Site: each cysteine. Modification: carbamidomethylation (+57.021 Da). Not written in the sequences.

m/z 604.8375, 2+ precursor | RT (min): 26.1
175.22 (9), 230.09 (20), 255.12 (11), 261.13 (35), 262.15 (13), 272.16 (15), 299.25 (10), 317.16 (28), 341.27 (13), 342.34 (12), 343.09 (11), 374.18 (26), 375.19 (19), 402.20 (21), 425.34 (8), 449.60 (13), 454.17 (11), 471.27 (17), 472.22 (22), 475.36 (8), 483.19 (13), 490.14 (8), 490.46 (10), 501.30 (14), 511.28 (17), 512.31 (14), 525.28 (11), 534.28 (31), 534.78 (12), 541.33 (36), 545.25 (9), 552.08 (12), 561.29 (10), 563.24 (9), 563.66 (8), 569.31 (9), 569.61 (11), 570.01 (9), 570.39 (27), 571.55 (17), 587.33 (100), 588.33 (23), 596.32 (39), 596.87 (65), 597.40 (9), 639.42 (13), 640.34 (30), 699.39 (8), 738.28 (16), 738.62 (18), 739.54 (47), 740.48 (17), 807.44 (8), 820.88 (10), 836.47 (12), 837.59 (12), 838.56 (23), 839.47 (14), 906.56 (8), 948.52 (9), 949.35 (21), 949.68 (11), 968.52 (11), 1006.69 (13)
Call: AATQVVQHIGGK
Probability: 0.99
PTMs: none | Calculated monoisotopic mass: 1207.6673 Da | Precursor mass error: -5.7 ppm | Bonds covered: 7 of 11 | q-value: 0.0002 | From protein: Protein transport protein SEC24 (AB1Y20_007747, A0AB34ISS6) | Residues: 411-422 | Neutral mass: 1207.660 Da
Assignments: 261.13 y3+, 374.18 y4+, 511.28 y5+, 639.42 y6+, 738.28 y7+, 534.28 y10++, 569.31 y11++, 471.27 b5+, 570.39 b6+, 948.52 b9+, 454.17 b5-NH3+, 807.44 a8+

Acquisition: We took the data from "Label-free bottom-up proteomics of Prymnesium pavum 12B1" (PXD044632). This sample is of Prymnesium parvum origin. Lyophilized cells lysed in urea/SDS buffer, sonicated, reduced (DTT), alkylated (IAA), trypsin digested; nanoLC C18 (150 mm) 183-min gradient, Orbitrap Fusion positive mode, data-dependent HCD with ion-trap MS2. The proteins were cleaved with trypsin. Peptides were fragmented with CID and the spectra were recorded on Orbitrap Fusion. Fragment m/z values are accurate only to about 0.5.